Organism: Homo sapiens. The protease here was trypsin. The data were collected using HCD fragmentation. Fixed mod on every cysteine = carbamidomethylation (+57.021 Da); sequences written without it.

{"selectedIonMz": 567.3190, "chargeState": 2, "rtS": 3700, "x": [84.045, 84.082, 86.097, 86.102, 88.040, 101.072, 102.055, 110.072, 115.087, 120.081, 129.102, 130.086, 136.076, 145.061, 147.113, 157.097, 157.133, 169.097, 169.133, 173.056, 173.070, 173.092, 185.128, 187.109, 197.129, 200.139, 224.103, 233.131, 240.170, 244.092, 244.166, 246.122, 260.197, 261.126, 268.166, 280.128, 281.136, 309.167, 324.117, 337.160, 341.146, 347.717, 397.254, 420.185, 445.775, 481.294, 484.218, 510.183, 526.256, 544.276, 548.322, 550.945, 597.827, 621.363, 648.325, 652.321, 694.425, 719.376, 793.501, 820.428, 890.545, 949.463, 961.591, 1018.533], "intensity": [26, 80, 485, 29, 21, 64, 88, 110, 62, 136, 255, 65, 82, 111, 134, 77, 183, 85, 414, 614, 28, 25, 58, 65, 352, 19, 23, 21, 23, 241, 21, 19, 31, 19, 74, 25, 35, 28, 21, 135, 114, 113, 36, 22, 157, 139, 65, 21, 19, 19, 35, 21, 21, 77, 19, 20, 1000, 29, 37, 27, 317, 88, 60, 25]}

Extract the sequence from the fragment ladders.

The neutral mass is 1132.623 Da for the 2+ precursor at m/z 567.3190.

The y ladder begins at 19.018 (water plus a proton) and is read from the C-terminus:
y1 147.113: +128.095 = K
y2 260.197: +113.084 = L/I
y3 397.254: +137.057 = H
y? 694.425: +297.171 = a gap (residues unknown)
y? 793.501: +99.076 = V
y? 890.545: +97.044 = P
y? 961.591: +71.046 = A
Remaining mass between the last y ion and MH+: 172.04 = a gap consistent with D + G

b ions, from the N-terminus, starting at a proton (1.007):
b? 173.056: +172.049 = a gap consistent with D + G
b? 244.092: +71.036 = A
b? 341.146: +97.054 = P

Reading, N- to C-terminus: {172.049}APV{297.171}HLK (unresolved stretches are given as masses). Any L could be I.

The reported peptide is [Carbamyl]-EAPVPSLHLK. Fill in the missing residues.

172.049: [Carbamyl]-E, 172.048 by calculation
297.171: PSL, 297.169 by calculation
Peptide mass: 1132.624 Da (calculated).

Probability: 99%
Peaks accounted for:
y6 694.43
b1 173.06
imm L/I 86.10
internal PV-CO 169.13
internal PV 197.13
y8 890.55
y1-H2O 129.10
b2 244.09
y8++ 445.78
y9++ 481.29
y1 147.11
b3 341.15
y6++ 347.72
a1 145.06
imm H 110.07
imm E 102.06
internal AP 169.10
imm K-NH3 84.08
internal APV 268.17
y1-NH3 130.09
y9 961.59
y7 793.50
y3 397.25
internal PSLHL 548.32
y2 260.20
b7-H2O 719.38
imm E-H2O 84.05